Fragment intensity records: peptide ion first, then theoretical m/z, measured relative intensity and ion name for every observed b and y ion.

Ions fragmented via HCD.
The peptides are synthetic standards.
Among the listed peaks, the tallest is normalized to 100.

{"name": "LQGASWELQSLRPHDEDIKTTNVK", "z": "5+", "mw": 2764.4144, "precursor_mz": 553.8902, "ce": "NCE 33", "ions": [[147.1128,32,"y1"],[242.1499,65,"b2"],[246.1812,11,"y2"],[299.1714,17,"b3"],[345.7109,17,"y6^2"],[360.2242,5,"y3"],[370.2085,11,"b4"],[402.2529,70,"y7^2"],[457.2405,12,"b5"],[459.7664,3,"y8^2"],[461.2718,15,"y4"],[518.2741,7,"y13^3"],[524.2877,24,"y9^2"],[555.9688,8,"y14^3"],[562.3195,67,"y5"],[573.6251,3,"b15^3"],[581.8011,6,"y10^2"],[584.9795,93,"y15^3"],[627.6656,100,"y16^3"],[643.3198,20,"b6"],[665.3604,83,"y17^3"],[690.4145,35,"y6"],[698.8570,13,"y12^2"],[708.3746,55,"y18^3"],[770.4010,9,"y19^3"],[772.3624,21,"b7"],[776.9075,12,"y13^2"],[799.4117,10,"y20^3"],[803.4985,13,"y7"],[833.4496,11,"y14^2"],[859.9341,6,"b15^2"],[876.9656,47,"y15^2"],[918.5255,8,"y8"],[940.9949,17,"y16^2"],[997.5369,10,"y17^2"],[1047.5681,7,"y9"],[1062.0582,6,"y18^2"]]}

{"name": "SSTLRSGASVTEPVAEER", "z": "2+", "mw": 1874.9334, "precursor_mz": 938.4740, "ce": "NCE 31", "ions": [[175.1190,60,"y1"],[304.1616,84,"y2"],[433.2041,5,"y3"],[545.3042,19,"b5"],[700.3624,100,"y6"],[800.9181,10,"y15^2"],[829.4050,12,"y7"],[930.4527,37,"y8"],[946.4952,6,"b10"],[1029.5211,6,"y9"],[1047.5430,13,"b11"],[1116.5531,16,"y10"],[1176.5854,78,"b12"],[1187.5902,6,"y11"],[1244.6117,18,"y12"],[1331.6438,34,"y13"],[1372.7067,12,"b14"],[1443.7438,5,"b15"],[1572.7864,36,"b16"],[1701.8290,14,"b17"]]}

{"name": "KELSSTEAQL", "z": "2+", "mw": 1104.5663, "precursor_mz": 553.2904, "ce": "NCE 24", "ions": [[132.1019,34,"y1"],[258.1448,2,"b2"],[260.1605,26,"y2"],[331.1976,9,"y3"],[371.2289,20,"b3"],[388.1953,15,"b7^2"],[423.7138,48,"b8^2"],[458.2609,10,"b4"],[460.2402,4,"y4"],[487.7431,36,"b9^2"],[545.2930,16,"b5"],[561.2878,3,"y5"],[646.3406,13,"b6"],[648.3199,2,"y6"],[735.3519,5,"y7"],[775.3832,100,"b7"],[846.4203,87,"b8"],[848.4360,2,"y8"],[974.4789,74,"b9"]]}

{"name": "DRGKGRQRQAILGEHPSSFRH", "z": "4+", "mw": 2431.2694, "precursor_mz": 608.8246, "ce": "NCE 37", "ions": [[156.0768,91,"y1"],[272.1353,4,"b2"],[365.6852,64,"y6^2"],[434.2146,6,"y7^2"],[522.6255,43,"b14^3"],[541.7999,4,"b9^2"],[546.2783,21,"y4"],[568.3118,39,"b15^3"],[633.3104,42,"y5"],[718.9133,12,"b13^2"],[721.0544,4,"y19^3"],[730.3631,100,"y6"],[783.4346,32,"b14^2"],[851.9641,10,"b15^2"]]}

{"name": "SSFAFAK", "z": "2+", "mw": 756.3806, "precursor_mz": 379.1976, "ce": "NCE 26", "ions": [[147.1128,19,"y1"],[175.0713,42,"b2"],[218.1499,35,"y2"],[292.1656,10,"y5^2"],[322.1397,2,"b3"],[335.6816,3,"y6^2"],[365.2183,39,"y3"],[393.1768,1,"b4"],[436.2554,69,"y4"],[583.3239,100,"y5"],[670.3559,31,"y6"]]}

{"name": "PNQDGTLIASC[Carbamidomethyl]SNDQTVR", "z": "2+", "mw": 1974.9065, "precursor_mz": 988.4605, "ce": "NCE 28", "ions": [[175.1190,10,"y1"],[212.1030,12,"b2"],[274.1874,2,"y2"],[340.1616,22,"b3"],[375.2350,6,"y3"],[455.1885,33,"b4"],[503.2936,14,"y4"],[512.2100,3,"b5"],[613.2576,8,"b6"],[618.3206,4,"y5"],[682.3354,1,"y12^2"],[726.3417,17,"b7"],[732.3635,4,"y6"],[819.3955,11,"y7"],[839.4258,21,"b8"],[882.9127,8,"y16^2"],[910.4629,11,"b9"],[939.9341,5,"y17^2"],[979.4261,44,"y8"],[997.4949,3,"b10"],[1066.4583,48,"y9"],[1137.4954,100,"y10"],[1250.5793,45,"y11"],[1363.6635,19,"y12"],[1464.7111,4,"y13"],[1473.6274,4,"b14"],[1521.7325,14,"y14"],[1636.7595,5,"y15"]]}

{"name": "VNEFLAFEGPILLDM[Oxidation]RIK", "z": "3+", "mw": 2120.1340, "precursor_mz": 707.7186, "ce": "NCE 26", "ions": [[147.1128,8,"y1"],[214.1186,29,"b2"],[343.1612,24,"b3"],[490.2296,7,"b4"],[563.3334,10,"y4"],[586.3470,25,"y10^2"],[603.3137,7,"b5"],[650.8683,17,"y11^2"],[674.3508,2,"b6"],[678.3604,10,"y5"],[724.4025,57,"y12^2"],[759.9211,100,"y13^2"],[791.4444,11,"y6"],[816.4631,65,"y14^2"],[889.9973,42,"y15^2"],[904.5284,8,"y7"],[931.4795,3,"b16^2"],[954.5186,40,"y16^2"],[1011.5400,8,"y17^2"]]}

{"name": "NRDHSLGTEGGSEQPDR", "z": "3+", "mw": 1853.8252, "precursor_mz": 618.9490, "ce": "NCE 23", "ions": [[175.1190,9,"y1"],[262.1222,3,"b4^2"],[271.1513,1,"b2"],[305.6382,13,"b5^2"],[362.1803,26,"b6^2"],[366.1696,1,"y6^2"],[386.1783,1,"b3"],[387.1987,32,"y3"],[390.6910,21,"b7^2"],[394.6803,1,"y7^2"],[423.1910,4,"y8^2"],[441.2148,28,"b8^2"],[487.7123,4,"y9^2"],[505.7361,100,"b9^2"],[515.2573,15,"y4"],[523.2372,10,"b4"],[534.2469,38,"b10^2"],[538.2361,7,"y10^2"],[562.7576,25,"b11^2"],[566.7469,6,"y11^2"],[606.2736,20,"b12^2"],[610.2692,34,"b5"],[623.2889,5,"y12^2"],[644.2998,14,"y5"],[666.8049,7,"y13^2"],[670.7949,19,"b13^2"],[723.3533,7,"b6"],[731.3318,14,"y6"],[734.8242,37,"b14^2"],[735.3344,23,"y14^2"],[780.3748,7,"b7"],[788.3533,23,"y7"],[792.8479,1,"y15^2"],[840.8641,11,"b16^2"],[845.3748,66,"y8"],[881.4224,4,"b8"],[974.4174,17,"y9"],[1132.4866,19,"y11"]]}

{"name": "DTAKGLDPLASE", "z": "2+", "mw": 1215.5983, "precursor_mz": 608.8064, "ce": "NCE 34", "ions": [[148.0604,51,"y1"],[217.0819,24,"b2"],[235.0925,100,"y2"],[288.1190,16,"b3"],[306.1296,10,"y3"],[351.1768,3,"b7^2"],[399.7032,31,"b8^2"],[416.2140,2,"b4"],[419.2137,1,"y4"],[456.2453,4,"b9^2"],[473.2354,4,"b5"],[491.7638,3,"b10^2"],[516.2664,8,"y5"],[535.2798,1,"b11^2"],[586.3195,10,"b6"],[631.2933,1,"y6"],[701.3464,46,"b7"],[798.3992,12,"b8"],[911.4833,16,"b9"],[929.4938,1,"y9"],[982.5204,11,"b10"],[1000.5309,1,"y10"],[1069.5524,1,"b11"]]}

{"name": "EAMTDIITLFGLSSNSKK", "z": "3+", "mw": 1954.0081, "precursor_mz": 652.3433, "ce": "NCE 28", "ions": [[147.1128,3,"y1"],[201.0870,19,"b2"],[275.2078,1,"y2"],[325.6770,1,"y6^2"],[332.1275,2,"b3"],[362.2398,1,"y3"],[382.2191,1,"y7^2"],[410.7298,4,"y8^2"],[476.2827,2,"y4"],[484.2640,12,"y9^2"],[540.8060,8,"y10^2"],[548.2021,1,"b5"],[563.3148,6,"y5"],[591.3299,26,"y11^2"],[647.8719,52,"y12^2"],[650.3468,18,"y6"],[661.2861,2,"b6"],[704.4139,41,"y13^2"],[761.9274,82,"y14^2"],[763.4308,7,"y7"],[812.4512,100,"y15^2"],[820.4523,37,"y8"],[877.9715,33,"y16^2"],[913.4901,5,"y17^2"],[967.5208,31,"y9"],[1080.6047,9,"y10"],[1181.6525,14,"y11"],[1294.7366,4,"y12"]]}

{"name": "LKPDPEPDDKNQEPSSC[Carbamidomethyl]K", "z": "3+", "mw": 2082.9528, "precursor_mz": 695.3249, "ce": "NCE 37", "ions": [[147.1128,8,"y1"],[242.1863,22,"b2"],[289.6338,2,"y5^2"],[307.1435,20,"y2"],[394.1755,15,"y3"],[454.2660,3,"b4"],[481.2075,10,"y4"],[539.2533,3,"y9^2"],[578.2603,100,"y5"],[596.7668,12,"y10^2"],[654.2803,6,"y11^2"],[702.8066,96,"y12^2"],[707.3029,15,"y6"],[767.3279,4,"y13^2"],[815.8543,56,"y14^2"],[835.3615,9,"y7"],[873.3678,6,"y15^2"],[921.8942,12,"y16^2"],[949.4044,20,"y8"],[1077.4994,11,"y9"],[1192.5262,8,"y10"],[1307.5532,4,"y11"],[1404.6060,31,"y12"],[1630.7013,1,"y14"]]}

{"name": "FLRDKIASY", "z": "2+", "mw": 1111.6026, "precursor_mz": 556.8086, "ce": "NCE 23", "ions": [[182.0812,30,"y1"],[261.1598,4,"b2"],[269.1132,69,"y2"],[340.1503,20,"y3"],[387.2371,7,"b6^2"],[417.2609,4,"b3"],[422.7556,55,"b7^2"],[453.2344,4,"y4"],[466.2716,100,"b8^2"],[483.2744,3,"y8^2"],[532.2878,6,"b4"],[581.3293,2,"y5"],[660.3828,21,"b5"],[696.3563,3,"y6"],[773.4669,56,"b6"],[844.5040,68,"b7"],[852.4574,3,"y7"],[931.5359,4,"b8"]]}

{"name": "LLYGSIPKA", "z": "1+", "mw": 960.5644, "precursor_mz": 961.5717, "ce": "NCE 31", "ions": [[218.1499,10,"y2"],[227.1754,18,"b2"],[315.2027,100,"y3"],[390.2387,6,"b3"],[428.2867,8,"y4"],[447.2602,5,"b4"],[515.3188,6,"y5"],[534.2922,29,"b5"],[572.3402,10,"y6"],[647.3763,7,"b6"],[735.4036,11,"y7"]]}

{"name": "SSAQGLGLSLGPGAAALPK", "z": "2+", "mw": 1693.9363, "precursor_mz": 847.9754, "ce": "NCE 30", "ions": [[147.1128,24,"y1"],[244.1656,85,"y2"],[357.2496,21,"y3"],[374.1670,14,"b4"],[431.1885,17,"b5"],[499.3239,13,"y5"],[544.2725,24,"b6"],[601.2940,13,"b7"],[714.3781,28,"b8"],[724.4352,43,"y8"],[725.4248,30,"y16^2"],[781.4567,91,"y9"],[801.4101,18,"b9"],[894.5407,36,"y10"],[914.4942,18,"b10"],[971.5156,22,"b11"],[981.5728,74,"y11"],[1068.5684,35,"b12"],[1094.6569,17,"y12"],[1151.6783,100,"y13"],[1321.7838,22,"y15"]]}